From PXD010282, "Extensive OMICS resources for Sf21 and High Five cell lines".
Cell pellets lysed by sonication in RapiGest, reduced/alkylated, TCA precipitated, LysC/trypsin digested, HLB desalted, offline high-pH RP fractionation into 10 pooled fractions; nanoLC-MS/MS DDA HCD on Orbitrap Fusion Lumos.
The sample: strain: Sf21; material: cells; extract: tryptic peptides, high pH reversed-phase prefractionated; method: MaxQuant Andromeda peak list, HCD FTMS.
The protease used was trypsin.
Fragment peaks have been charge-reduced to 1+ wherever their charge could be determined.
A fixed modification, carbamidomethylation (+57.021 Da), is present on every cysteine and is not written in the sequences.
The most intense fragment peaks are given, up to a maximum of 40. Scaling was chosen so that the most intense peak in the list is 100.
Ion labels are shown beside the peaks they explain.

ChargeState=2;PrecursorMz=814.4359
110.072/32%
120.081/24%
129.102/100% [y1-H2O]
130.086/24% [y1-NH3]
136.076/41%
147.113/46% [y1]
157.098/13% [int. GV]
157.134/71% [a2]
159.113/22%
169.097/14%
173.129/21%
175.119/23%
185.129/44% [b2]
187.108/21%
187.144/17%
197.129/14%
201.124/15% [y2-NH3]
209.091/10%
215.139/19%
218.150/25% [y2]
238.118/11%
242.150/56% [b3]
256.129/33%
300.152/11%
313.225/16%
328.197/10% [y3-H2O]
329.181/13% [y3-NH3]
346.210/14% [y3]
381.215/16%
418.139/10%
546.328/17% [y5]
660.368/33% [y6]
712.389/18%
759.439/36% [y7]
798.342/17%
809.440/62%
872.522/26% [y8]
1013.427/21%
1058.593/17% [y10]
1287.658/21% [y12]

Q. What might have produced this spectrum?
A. AIGVDNGEIVNSLQAK
Conf.: confident

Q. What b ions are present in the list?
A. b2 and b3.

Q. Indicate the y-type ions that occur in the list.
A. y1, y2, y3, y5, y6, y7, y8, y10 and y12.

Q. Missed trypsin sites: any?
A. None were missed.